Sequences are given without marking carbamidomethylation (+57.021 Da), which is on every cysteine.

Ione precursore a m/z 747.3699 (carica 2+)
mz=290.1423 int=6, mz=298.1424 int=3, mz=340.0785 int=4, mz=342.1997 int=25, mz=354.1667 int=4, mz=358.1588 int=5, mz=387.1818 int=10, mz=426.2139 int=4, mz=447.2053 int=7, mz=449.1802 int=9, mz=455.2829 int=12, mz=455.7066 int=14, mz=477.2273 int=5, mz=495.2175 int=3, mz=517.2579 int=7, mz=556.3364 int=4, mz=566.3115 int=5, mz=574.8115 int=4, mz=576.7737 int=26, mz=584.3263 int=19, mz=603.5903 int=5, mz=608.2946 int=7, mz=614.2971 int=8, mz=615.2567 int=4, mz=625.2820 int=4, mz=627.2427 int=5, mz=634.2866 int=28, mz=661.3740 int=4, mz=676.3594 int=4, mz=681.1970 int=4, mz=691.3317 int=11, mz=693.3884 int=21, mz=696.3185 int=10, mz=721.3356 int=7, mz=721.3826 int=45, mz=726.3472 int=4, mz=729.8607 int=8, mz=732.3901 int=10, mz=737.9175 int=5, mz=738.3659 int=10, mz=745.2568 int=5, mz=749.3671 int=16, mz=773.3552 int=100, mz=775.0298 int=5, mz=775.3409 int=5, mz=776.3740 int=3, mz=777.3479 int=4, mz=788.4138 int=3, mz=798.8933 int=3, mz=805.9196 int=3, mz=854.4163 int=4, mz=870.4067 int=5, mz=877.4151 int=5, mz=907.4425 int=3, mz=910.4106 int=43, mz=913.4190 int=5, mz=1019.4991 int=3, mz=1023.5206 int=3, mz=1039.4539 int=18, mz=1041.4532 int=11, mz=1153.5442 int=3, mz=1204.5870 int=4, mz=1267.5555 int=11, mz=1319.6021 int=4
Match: LIDLEHPEAWDR
Assignment confidence: 99%
Alternative assignments: none close
Chemical formula: C67H100N18O21; Precursor error: -3.9 ppm; Matched intensity: 65%; Cleavages seen: 7 of 11; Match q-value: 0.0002; Protein: Major tail protein (19, Q9B0A2); Position in protein: 33-44; Taxon: Mycobacterium phage
Peak annotations:
mz=290.1423 int=6 [y(2)], mz=298.1424 int=3 [?], mz=340.0785 int=4 [?], mz=342.1997 int=25 [b(3)], mz=354.1667 int=4 [?], mz=358.1588 int=5 [int DLE], mz=387.1818 int=10 [y(6) 2+], mz=426.2139 int=4 [?], mz=447.2053 int=7 [y(7)-NH3 2+], mz=449.1802 int=9 [?], mz=455.2829 int=12 [b(4)], mz=455.7066 int=14 [y(7) 2+], mz=477.2273 int=5 [?], mz=495.2175 int=3 [int DLEH], mz=517.2579 int=7 [?], mz=556.3364 int=4 [?], mz=566.3115 int=5 [b(5)-H2O], mz=574.8115 int=4 [?], mz=576.7737 int=26 [y(9) 2+], mz=584.3263 int=19 [b(5)], mz=603.5903 int=5 [?], mz=608.2946 int=7 [?], mz=614.2971 int=8 [?], mz=615.2567 int=4 [?], mz=625.2820 int=4 [y(10)-H2O 2+], mz=627.2427 int=5 [?], mz=634.2866 int=28 [y(10) 2+], mz=661.3740 int=4 [?], mz=676.3594 int=4 [?], mz=681.1970 int=4 [?], mz=691.3317 int=11 [?], mz=693.3884 int=21 [a(6)], mz=696.3185 int=10 [?], mz=721.3356 int=7 [?], mz=721.3826 int=45 [b(6)], mz=726.3472 int=4 [?], mz=729.8607 int=8 [?], mz=732.3901 int=10 [?], mz=737.9175 int=5 [?], mz=738.3659 int=10 [precursor-H2O 2+], mz=745.2568 int=5 [?], mz=749.3671 int=16 [?], mz=773.3552 int=100 [y(6)], mz=775.0298 int=5 [?], mz=775.3409 int=5 [?], mz=776.3740 int=3 [?], mz=777.3479 int=4 [?], mz=788.4138 int=3 [?], mz=798.8933 int=3 [?], mz=805.9196 int=3 [?], mz=854.4163 int=4 [?], mz=870.4067 int=5 [?], mz=877.4151 int=5 [?], mz=907.4425 int=3 [?], mz=910.4106 int=43 [y(7)], mz=913.4190 int=5 [?], mz=1019.4991 int=3 [?], mz=1023.5206 int=3 [?], mz=1039.4539 int=18 [y(8)], mz=1041.4532 int=11 [?], mz=1153.5442 int=3 [?], mz=1204.5870 int=4 [b(10)], mz=1267.5555 int=11 [y(10)], mz=1319.6021 int=4 [b(11)]

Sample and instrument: This one is from Mycobacterium phage Bxb1. Pelleted phage particles lysed in 5% SDS/TEAB, S-trap trypsin digestion, desalting; nanoElute 2 with Aurora C18 column, 60 min gradient, timsTOF Pro 2 DDA-PASEF. Recorded for this sample: material: purified phage particles; extract: SDS lysate, S-trap tryptic digest. Proteins were digested with trypsin. Acquired on timsTOF Pro 2.